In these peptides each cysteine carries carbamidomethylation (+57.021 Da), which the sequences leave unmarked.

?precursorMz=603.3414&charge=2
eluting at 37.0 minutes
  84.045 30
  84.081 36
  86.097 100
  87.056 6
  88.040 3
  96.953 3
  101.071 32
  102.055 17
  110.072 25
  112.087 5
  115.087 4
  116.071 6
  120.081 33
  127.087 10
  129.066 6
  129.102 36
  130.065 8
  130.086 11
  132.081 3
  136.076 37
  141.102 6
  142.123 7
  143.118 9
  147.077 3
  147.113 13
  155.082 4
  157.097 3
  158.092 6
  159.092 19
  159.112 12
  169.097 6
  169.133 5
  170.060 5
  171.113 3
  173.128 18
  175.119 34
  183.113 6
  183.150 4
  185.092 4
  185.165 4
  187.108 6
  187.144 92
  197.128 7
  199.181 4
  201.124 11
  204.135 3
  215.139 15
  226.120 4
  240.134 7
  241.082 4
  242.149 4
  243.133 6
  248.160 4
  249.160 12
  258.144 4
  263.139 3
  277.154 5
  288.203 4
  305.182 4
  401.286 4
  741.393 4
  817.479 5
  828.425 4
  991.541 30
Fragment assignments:
m/z 175.119: y1
m/z 288.203: y2
m/z 401.286: y3
m/z 817.479: y7
m/z 991.541: y9
m/z 215.139: b2
m/z 158.092: y1-NH3
m/z 197.128: b2-H2O
m/z 187.144: a2
m/z 84.045: E-H2O immonium
m/z 86.097: L/I immonium
m/z 102.055: E immonium
m/z 112.087: R-NH3 immonium
Top candidate: TISSSSLEIIR
Estimated confidence: 99%
Next best: nothing close
PTMs: none
Molecular formula: C51H92N14O19
Calculated mass: 1204.6663 Da
Precursor mass error: +1.6 ppm
Backbone bonds with an ion: 5 of 10
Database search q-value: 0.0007
Precursor neutral mass: 1204.668 Da

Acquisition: The enzyme used for digestion was trypsin. Fragmentation: HCD.